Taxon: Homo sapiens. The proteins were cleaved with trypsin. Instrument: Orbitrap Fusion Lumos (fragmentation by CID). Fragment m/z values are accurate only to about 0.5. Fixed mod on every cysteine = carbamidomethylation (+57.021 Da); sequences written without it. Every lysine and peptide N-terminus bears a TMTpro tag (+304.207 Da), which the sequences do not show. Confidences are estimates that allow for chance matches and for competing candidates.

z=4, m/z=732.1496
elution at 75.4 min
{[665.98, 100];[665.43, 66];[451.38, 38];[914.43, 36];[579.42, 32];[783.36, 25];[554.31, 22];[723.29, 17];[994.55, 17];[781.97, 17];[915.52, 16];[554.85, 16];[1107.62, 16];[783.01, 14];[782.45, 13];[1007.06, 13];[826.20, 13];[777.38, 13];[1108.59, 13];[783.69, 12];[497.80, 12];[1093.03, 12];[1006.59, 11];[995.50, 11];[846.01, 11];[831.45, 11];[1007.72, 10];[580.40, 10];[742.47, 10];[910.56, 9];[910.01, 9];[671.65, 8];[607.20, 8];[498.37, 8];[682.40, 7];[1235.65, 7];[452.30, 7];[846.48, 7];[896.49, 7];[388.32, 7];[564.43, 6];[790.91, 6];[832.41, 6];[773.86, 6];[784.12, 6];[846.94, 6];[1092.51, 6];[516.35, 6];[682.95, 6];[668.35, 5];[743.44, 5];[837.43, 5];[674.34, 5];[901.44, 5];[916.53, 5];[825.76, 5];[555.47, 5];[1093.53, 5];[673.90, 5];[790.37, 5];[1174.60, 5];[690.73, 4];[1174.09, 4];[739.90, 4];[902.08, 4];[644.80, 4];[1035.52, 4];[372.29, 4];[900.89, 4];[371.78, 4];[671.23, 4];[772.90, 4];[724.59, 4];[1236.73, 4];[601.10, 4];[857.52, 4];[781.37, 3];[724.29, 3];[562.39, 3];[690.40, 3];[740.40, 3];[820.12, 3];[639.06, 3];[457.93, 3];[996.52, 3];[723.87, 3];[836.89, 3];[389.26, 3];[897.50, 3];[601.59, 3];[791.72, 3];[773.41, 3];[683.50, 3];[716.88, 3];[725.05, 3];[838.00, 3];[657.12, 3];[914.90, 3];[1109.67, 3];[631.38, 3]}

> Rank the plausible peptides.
{"SLYYYIQQDTKGDYQK": 0.99}

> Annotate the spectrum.
451.38 [y1]; 579.42 [y2]; 742.47 [y3]; 857.52 [y4]; 914.43 [y5]; 781.97 [y8^2]; 846.01 [y9^2]; 910.01 [y10^2]; 668.35 [b3]; 831.45 [b4]; 994.55 [b5]; 497.80 [b5^2]; 1107.62 [b6]; 554.31 [b6^2]; 1235.65 [b7]; 1006.59 [b11^2]; 1093.03 [b13^2]; 1174.09 [b14^2]; 562.39 [y2-17]; 896.49 [y5-18]; 452.30 [y1 13C]; 580.40 [y2 13C]; 743.44 [y3 13C]; 832.41 [b4 13C]; 995.50 [b5 13C]; 1108.59 [b6 13C]; 1236.73 [b7 13C]

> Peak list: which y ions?
y1, y2, y3, y4, y5, y8, y9 and y10.

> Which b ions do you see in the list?
b3, b4, b5, b6, b7, b11, b13 and b14.

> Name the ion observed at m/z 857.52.
m/z 857.52 corresponds to y4, i.e. the last 4 residues (DYQK), charge 1+.